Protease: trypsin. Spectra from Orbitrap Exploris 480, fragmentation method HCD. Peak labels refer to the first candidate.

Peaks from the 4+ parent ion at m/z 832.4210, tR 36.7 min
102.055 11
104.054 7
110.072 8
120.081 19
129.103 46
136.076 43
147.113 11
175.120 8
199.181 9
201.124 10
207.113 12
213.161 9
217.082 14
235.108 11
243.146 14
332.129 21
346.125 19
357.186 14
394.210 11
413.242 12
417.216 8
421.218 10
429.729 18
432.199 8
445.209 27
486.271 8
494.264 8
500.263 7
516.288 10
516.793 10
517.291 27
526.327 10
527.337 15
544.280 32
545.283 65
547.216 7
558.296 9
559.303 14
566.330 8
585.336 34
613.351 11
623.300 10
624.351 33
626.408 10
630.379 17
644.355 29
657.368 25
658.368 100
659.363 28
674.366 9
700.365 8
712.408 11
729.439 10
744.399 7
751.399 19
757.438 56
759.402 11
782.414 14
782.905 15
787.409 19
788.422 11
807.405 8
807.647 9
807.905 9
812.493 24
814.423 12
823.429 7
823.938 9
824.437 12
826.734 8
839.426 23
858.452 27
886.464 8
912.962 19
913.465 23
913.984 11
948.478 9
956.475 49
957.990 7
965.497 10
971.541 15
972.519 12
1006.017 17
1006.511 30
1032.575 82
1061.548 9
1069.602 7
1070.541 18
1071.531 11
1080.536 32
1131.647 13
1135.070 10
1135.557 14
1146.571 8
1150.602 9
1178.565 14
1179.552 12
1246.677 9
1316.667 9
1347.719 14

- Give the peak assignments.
  102.06 Imm-E; 120.08 Imm-F; 129.10 y1-H2O+; 136.08 Imm-Y; 147.11 y1+; 243.15 b2+; 346.13 internal-SEE; 357.19 b3+; 394.21 b7++; 421.22 b8-NH3++; 429.73 b8++; 486.27 b9++; 494.26 y4+; 516.79 y9++; 566.33 y10++; 623.30 y5+; 624.35 b6+; 674.37 y12++; 751.40 y6+; 782.41 y14++; 787.41 b7+; 839.43 y15++; 858.45 b8+; 912.96 y16++; 913.47 y16++ iso1; 956.48 y17++; 971.54 b9+; 1006.02 y18++; 1006.51 y18++ iso1; 1032.58 y9+; 1070.54 y19++; 1071.53 y29+++; 1131.65 y10+; 1135.07 y20++; 1178.57 y21++; 1246.68 y11+; 1316.67 b12+; 1347.72 y12+

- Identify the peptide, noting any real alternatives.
  NKNPGIYALSEEVSFNSETDVPAIKEFAEK [confident]

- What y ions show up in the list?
  y1, y4, y5, y6, y9, y10, y11, y12, y14, y15, y16, y17, y18, y19, y20, y21 and y29.

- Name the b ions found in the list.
  b2, b3, b6, b7, b8, b9 and b12.

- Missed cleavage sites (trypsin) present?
  Missed sites: 2, after K2 and K25.